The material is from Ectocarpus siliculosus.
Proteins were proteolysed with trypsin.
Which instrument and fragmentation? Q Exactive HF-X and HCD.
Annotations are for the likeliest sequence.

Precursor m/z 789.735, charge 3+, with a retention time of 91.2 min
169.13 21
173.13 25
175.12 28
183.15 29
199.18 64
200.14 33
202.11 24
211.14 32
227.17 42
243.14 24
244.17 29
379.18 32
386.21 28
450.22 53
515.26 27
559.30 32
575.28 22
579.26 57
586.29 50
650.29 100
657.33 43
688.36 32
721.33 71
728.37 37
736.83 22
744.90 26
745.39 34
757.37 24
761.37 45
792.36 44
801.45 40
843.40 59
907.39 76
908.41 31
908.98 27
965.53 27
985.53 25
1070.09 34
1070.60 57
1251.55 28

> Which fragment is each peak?
175.12 y1
379.18 y3
450.22 y4
579.26 y5
650.29 y6
721.33 y7
792.36 y8
907.39 y9
1251.55 y13
227.17 b2
688.36 b6
801.45 b7
386.21 y4-CH4SO
515.26 y5-CH4SO
586.29 y6-CH4SO
657.33 y7-CH4SO
728.37 y8-CH4SO
843.40 y9-CH4SO
985.53 b9-H2O
199.18 a2
243.14 internal-EI

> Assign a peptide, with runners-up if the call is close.
1) LIFGQEITTLGSSLDAAAEAGM[Oxidation]R	99%